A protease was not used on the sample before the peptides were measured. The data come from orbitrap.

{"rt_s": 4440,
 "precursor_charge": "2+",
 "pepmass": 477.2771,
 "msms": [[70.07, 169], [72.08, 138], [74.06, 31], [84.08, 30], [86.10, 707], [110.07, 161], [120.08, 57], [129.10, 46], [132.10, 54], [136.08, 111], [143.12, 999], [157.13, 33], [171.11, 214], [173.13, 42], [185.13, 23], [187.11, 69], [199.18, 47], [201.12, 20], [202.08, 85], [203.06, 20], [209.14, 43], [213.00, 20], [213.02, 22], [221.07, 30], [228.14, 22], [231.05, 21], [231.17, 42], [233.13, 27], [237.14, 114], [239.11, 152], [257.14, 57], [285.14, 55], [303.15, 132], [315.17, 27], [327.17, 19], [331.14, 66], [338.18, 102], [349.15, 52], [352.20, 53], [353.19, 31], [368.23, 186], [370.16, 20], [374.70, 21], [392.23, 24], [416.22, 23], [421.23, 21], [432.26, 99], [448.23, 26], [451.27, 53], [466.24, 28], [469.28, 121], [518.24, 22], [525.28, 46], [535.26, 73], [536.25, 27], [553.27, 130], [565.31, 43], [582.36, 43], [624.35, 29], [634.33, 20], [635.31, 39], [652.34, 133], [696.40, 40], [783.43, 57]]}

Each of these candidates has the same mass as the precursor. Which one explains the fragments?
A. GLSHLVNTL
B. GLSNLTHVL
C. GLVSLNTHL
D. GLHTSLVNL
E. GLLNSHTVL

GLSNLTHVL, candidate B. b and y ions matched to peaks: 4 for A, 8 for B, 3 for C, 3 for D and 5 for E.

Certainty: high, 99%
Interpreted peaks: 132.10 = y1 | 231.17 = y2 | 368.23 = y3 | 469.28 = y4 | 582.36 = y5 | 696.40 = y6 | 783.43 = y7 | 171.11 = b2 | 451.27 = y4-H2O | 353.19 = b7-H2O 2+ | 143.12 = a2 | 173.13 = int. LS-CO | 201.12 = int. LS | 202.08 = int. SN | 209.14 = int. HV-CO | 228.14 = int. NL | 237.14 = int. HV | 239.11 = int. TH | 315.17 = int. LSN | 338.18 = int. THV | 352.20 = int. LTH | 416.22 = int. SNLT | 466.24 = int. NLTH | 72.08 = V immonium | 74.06 = T immonium | 86.10 = L/I immonium | 110.07 = H immonium